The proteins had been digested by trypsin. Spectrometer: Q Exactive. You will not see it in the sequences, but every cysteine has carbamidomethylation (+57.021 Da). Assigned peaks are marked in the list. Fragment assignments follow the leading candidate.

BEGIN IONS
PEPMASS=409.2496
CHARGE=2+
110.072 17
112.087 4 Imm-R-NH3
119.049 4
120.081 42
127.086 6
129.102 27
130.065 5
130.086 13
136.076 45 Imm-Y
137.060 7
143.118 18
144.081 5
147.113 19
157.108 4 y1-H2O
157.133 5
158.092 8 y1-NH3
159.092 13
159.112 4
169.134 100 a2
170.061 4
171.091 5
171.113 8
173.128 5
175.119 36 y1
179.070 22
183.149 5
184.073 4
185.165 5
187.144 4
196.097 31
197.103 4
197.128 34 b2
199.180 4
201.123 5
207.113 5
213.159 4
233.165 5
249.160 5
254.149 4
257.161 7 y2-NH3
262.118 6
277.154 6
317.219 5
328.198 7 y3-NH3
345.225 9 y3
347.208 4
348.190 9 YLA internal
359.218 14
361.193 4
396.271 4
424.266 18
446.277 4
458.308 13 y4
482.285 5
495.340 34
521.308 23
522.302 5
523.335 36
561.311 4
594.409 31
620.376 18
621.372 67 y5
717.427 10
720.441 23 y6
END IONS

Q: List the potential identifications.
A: PVYLAVR (very high, 99%)

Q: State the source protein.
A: Membrane-associated progesterone receptor component 1 (NCU07286, Q7S981), residues 77 to 83.

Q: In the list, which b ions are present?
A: b2.